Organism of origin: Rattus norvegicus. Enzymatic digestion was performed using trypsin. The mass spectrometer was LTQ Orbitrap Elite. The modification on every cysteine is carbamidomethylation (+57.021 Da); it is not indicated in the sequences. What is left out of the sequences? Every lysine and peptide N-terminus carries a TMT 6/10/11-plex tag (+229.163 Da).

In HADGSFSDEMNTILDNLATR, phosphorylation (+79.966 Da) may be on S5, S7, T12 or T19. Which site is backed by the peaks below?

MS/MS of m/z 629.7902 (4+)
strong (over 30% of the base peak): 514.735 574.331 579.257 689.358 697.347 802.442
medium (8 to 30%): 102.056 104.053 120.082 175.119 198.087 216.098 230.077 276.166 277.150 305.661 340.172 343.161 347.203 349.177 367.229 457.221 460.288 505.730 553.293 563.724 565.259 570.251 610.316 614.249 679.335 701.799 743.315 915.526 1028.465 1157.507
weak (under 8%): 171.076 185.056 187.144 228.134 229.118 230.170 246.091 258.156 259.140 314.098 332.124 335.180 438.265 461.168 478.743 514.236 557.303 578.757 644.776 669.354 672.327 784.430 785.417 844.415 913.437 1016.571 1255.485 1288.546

The peptide is HADGSFS(ph)DEMNTILDNLATR, with the modification on S7. S7 fits b5^2 at 349.177, b5 at 697.347 and b6 at 844.415; the alternative, S5, fails to. b8^2 at 563.724, y9 at 1016.571 and b9 at 1255.485 will fit S7 but will not fit T12. Modification at S7 explains y5 at 574.331, y6 at 689.358 and y7 at 802.442; modification at T19 does not.

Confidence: 98%
Peak labels: 802.442: y7; 514.735: b8-H3PO4^2; 579.257: b9-H3PO4^2; 689.358: y6; 574.331: y5; 697.347: b5; 553.293: b3; 120.082: Imm-F; 347.203: y3; 175.119: y1; 367.229: b1; 563.724: b8^2; 104.053: Imm-M; 915.526: y8; 1157.507: b9-H3PO4; 277.150: b3^2; 198.087: internal NT-H2O; 216.098: internal NT; 610.316: b4; 343.161: internal LDN; 460.288: y4; 340.172: b5-H2O^2; 305.661: b4^2; 349.177: b5^2; 679.335: b5-H2O; 276.166: y2; 457.221: b7-H3PO4^2; 1028.465: b8-H3PO4; 230.077: internal DN; 102.056: Imm-E; 701.799: b11-H3PO4^2; 246.091: internal MN; 230.170: cleaved tag; 785.417: y7-NH3; 438.265: b2; 1016.571: y9; 644.776: b10-H3PO4^2; 1288.546: b10-H3PO4; 844.415: b6; 259.140: y2-NH3; 913.437: b7-H3PO4; 557.303: y5-NH3; 669.354: a5; 229.118: internal LD; 672.327: y6-NH3; 1255.485: b9; 228.134: internal NL; 258.156: y2-H2O; 784.430: y7-H2O